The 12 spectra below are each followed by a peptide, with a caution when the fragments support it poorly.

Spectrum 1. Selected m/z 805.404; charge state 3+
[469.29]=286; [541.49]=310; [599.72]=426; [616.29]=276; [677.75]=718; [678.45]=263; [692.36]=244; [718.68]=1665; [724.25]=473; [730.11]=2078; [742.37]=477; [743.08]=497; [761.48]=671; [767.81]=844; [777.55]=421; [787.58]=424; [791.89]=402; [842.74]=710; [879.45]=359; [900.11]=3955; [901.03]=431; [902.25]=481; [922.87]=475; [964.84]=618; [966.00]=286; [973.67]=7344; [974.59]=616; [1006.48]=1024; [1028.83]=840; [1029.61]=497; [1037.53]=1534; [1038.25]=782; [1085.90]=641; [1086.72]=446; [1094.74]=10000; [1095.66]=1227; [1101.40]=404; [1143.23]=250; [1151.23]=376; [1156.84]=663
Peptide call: LLNQFDTVEGVYEHLDEISGK[+8.0142]
Estimated confidence: 0.99
Backbone bonds with an ion: 9 of 20
Neutral mass: 2413.190 Da
Assigned peaks:
y5 541.49
y12 2+ 677.75
y13 2+ 742.37
y14 2+ 791.89
y16 2+ 900.11
y17 2+ 973.67
y18 2+ 1037.53
y19 2+ 1094.74
y19 3+ 730.11
y20 2+ 1151.23
y20 3+ 767.81
b4 469.29
b5 616.29
y18-H2O 2+ or y18-NH3 2+ 1028.83

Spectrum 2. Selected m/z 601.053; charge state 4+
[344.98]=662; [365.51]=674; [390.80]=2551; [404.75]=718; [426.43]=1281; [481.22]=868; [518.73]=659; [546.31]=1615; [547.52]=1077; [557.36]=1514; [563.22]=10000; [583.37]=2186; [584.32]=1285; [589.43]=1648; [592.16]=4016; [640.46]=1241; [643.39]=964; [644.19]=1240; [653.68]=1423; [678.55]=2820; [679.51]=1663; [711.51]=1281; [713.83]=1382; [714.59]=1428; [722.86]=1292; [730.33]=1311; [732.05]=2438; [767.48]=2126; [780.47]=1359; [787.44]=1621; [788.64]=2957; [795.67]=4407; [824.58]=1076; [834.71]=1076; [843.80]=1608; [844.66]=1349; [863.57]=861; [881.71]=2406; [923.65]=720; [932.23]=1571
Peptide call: no peptide assigned
Neutral mass: 2400.183 Da

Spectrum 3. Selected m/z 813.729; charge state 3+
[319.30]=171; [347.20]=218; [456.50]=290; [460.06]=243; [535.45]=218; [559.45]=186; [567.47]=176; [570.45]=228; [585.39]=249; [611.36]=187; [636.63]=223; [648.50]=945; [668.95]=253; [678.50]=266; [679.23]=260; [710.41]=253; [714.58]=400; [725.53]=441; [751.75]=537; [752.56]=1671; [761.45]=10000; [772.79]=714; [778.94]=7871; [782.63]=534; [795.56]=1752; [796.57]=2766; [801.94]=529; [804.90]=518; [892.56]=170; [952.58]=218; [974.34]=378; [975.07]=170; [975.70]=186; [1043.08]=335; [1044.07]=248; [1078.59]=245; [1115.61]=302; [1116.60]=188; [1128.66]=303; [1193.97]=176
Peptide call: no reliable match
Neutral mass: 2438.165 Da

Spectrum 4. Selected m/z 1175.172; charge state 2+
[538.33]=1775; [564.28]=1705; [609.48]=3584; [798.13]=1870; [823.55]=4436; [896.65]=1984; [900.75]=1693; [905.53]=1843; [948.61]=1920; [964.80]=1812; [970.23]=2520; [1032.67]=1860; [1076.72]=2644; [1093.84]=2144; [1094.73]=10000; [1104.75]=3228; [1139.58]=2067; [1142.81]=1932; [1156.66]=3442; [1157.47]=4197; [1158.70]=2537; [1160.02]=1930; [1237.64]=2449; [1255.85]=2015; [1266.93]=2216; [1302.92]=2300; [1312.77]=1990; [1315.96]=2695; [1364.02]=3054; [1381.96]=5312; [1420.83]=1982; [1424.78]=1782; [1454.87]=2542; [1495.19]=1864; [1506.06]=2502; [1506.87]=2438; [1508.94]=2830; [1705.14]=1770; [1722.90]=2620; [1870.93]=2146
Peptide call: TAIIIDDIIDTAGTITLAAQALK[+8.0142]
Estimated confidence: 0.90
Backbone bonds with an ion: 9 of 22
Neutral mass: 2348.329 Da
Assigned peaks:
y5 538.33
y6 609.48
y8 823.55
y11 1094.73
y13 1266.93
y14 1381.96
y17 1722.90
y20 2+ 1032.67
b12 1255.85
b13 1312.77
y11-H2O 1076.72
y17-H2O 1705.14
b12-H2O 1237.64
b15-H2O 1508.94

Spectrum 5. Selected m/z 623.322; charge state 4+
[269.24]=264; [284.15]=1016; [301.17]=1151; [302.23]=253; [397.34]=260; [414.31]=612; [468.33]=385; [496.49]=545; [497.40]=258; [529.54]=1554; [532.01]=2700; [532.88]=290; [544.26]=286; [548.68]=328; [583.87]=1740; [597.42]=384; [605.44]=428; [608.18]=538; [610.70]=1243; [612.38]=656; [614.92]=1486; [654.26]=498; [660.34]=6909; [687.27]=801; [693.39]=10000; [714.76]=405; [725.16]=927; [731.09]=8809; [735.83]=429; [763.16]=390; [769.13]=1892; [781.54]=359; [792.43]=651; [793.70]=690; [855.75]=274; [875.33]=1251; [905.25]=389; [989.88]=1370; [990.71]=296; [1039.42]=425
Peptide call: WNIVTQYGTHIDAPIHFVENK[+8.0142]
Estimated confidence: 0.99
Backbone bonds with an ion: 9 of 20
Neutral mass: 2489.259 Da
Assigned peaks:
y2 269.24
y6 781.54
y9 2+ 532.01
y14 2+ 793.70
y14 3+ 529.54
y15 2+ 875.33
y15 3+ 583.87
y17 2+ 989.88
y17 3+ 660.34
y18 3+ 693.39
y19 3+ 731.09
y20 3+ 769.13
b2 301.17
b3 414.31
b15 2+ 855.75
y18-H2O 3+ 687.27
b2-NH3 284.15

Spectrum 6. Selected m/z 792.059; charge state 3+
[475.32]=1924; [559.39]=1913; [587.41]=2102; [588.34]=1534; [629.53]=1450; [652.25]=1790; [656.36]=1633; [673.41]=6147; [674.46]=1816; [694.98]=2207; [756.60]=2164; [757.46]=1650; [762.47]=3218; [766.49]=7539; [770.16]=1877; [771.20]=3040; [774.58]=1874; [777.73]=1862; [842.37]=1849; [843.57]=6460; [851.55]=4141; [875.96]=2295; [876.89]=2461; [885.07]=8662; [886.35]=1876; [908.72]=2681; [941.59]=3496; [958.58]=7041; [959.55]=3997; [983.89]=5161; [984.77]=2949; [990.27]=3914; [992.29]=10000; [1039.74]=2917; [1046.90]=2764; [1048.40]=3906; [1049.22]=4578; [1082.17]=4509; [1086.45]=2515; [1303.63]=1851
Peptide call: YDITIEK[+8.0142]DSDDLDGLNYLAGK[+8.0142]
Estimated confidence: 0.99
Backbone bonds with an ion: 13 of 20
Neutral mass: 2373.155 Da
Assigned peaks:
y5 559.39
y6 673.41
y8 843.57
y9 958.58
y13 2+ 694.98
y16 2+ 885.07
y17 2+ 941.59
y18 2+ 992.29
y19 2+ 1048.40
b11 1303.63
b11 2+ 652.25
b13 2+ 766.49
b15 2+ 851.55
b16 2+ 908.72
b17 2+ 990.27
b18 2+ 1046.90
b19 2+ 1082.17
y16-H2O 2+ 875.96
y19-H2O 2+ 1039.74
b4-H2O 475.32
b15-H2O 2+ 842.37
y6 isotope 674.46
y9 isotope 959.55

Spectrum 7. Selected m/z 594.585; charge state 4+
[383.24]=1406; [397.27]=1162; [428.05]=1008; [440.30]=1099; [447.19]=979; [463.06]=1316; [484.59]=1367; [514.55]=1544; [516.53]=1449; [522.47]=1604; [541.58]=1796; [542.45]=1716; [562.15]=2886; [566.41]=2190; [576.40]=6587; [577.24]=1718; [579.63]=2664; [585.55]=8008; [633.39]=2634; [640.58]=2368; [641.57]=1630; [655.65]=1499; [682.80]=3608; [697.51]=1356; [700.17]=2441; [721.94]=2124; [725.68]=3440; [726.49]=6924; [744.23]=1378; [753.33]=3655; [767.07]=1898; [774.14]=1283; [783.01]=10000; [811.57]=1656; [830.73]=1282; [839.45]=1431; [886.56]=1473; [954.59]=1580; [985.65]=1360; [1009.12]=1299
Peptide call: TK[+8.0142]LYPSLLSVDFLDLQHELK[+8.0142]
Estimated confidence: 0.90
Backbone bonds with an ion: 6 of 19
Neutral mass: 2374.311 Da
Assigned peaks:
y3 397.27
y10 2+ 633.39
y11 2+ 682.80
y12 2+ 726.49
y13 2+ 783.01
y13 3+ 522.47
y14 2+ 839.45
b7 811.57
b8 2+ 463.06
y8-H2O 985.65

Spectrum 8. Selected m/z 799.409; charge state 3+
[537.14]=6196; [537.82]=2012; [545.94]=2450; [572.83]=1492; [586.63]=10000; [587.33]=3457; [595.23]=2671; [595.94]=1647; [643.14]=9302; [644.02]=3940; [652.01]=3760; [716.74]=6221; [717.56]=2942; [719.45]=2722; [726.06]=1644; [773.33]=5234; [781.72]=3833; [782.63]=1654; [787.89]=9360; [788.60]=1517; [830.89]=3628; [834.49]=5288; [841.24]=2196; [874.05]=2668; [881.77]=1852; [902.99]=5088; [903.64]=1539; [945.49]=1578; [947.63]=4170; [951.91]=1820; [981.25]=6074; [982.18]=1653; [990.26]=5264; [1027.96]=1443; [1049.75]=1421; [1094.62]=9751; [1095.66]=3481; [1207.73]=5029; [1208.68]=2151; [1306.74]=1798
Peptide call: QGIHPEYHQVIFLDTTTNFK[+8.0142]
Estimated confidence: 0.90
Backbone bonds with an ion: 8 of 19
Neutral mass: 2395.205 Da
Assigned peaks:
y6 719.45
y7 834.49
y8 947.63
y9 1094.62
y10 1207.73
y11 1306.74
y16 2+ 981.25
y17 2+ 1049.75
b9 2+ 545.94
b11 2+ 652.01
b8-NH3 945.49
y9 isotope 1095.66
y10 isotope 1208.68

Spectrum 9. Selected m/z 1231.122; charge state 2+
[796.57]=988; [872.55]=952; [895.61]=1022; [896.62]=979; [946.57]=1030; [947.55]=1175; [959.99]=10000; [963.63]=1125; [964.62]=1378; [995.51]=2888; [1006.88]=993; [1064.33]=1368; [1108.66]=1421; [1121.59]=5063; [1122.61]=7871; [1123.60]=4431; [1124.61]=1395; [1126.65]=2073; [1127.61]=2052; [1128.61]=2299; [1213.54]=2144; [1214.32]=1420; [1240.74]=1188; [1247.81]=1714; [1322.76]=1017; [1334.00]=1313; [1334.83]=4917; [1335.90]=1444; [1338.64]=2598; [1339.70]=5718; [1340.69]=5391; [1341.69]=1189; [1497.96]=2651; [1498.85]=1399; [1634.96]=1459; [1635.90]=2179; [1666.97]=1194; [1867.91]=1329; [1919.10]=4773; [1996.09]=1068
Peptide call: YNYTR[+10.0083]PSFSENK[+8.0142]TLELVESR[+10.0083]
Estimated confidence: 0.40
Neutral mass: 2460.229 Da
Assigned peaks:
b9 1126.65
b9-H2O 1108.66

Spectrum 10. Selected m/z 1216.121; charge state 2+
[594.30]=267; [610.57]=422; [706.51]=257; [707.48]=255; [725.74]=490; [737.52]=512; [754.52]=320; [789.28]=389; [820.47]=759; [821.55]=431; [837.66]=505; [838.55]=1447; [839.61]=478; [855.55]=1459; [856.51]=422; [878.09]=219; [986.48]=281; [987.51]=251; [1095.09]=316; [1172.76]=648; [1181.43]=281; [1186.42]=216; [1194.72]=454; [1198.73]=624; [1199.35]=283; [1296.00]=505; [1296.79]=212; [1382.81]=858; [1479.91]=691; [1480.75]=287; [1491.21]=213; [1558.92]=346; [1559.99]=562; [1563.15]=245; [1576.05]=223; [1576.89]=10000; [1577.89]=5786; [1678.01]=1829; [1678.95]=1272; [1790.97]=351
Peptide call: NQLGDLLTPPGNPQNFDLNEVK[+8.0142]
Estimated confidence: 0.90
Backbone bonds with an ion: 6 of 21
Neutral mass: 2430.227 Da
Assigned peaks:
y5 610.57
y12 1382.81
y13 1479.91
y14 1576.89
y14 2+ 789.28
y15 1678.01
y16 1790.97
b7 754.52
b8 855.55
y10-NH3 1194.72
y14-H2O 1558.92
b7-NH3 737.52
b8-H2O 837.66
b8-NH3 838.55
b8 isotope 856.51
y13 isotope 1480.75
y14 isotope 1577.89
y15 isotope 1678.95

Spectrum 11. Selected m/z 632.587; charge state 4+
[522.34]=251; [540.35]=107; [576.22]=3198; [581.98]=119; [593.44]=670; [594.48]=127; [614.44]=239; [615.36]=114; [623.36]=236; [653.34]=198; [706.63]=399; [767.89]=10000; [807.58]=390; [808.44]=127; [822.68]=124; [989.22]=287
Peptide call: unidentified
Neutral mass: 2526.319 Da

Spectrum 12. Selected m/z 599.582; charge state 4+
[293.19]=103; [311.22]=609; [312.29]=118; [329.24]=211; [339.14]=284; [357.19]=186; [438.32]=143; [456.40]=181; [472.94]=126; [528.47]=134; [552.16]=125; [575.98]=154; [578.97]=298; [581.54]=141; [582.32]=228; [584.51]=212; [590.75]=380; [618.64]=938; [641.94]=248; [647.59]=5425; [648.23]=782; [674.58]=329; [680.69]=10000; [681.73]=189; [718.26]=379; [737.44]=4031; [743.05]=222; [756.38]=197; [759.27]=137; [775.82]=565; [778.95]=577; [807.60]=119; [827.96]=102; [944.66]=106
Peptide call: ADGLVSGAAHSTGDTVR[+10.0083]PALQIIK[+8.0142]
Estimated confidence: 0.90
Backbone bonds with an ion: 6 of 23
Neutral mass: 2394.299 Da
Assigned peaks:
y10 2+ 578.97
y18 3+ 618.64
y19 3+ 647.59
y20 3+ 680.69
y21 3+ 718.26
y22 3+ 737.44
b4-H2O 339.14
b7-H2O 582.32
a4 329.24

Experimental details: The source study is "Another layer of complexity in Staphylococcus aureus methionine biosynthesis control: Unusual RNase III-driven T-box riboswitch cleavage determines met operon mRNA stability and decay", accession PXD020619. Derived from Staphylococcus aureus subsp. aureus str. Newman. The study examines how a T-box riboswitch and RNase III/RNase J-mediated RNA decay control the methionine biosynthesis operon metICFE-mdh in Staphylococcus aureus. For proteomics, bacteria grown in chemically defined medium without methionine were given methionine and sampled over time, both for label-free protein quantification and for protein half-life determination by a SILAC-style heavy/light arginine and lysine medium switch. Protein cleavage by trypsin. The fragment scans are low resolution (about ±0.5 m/z).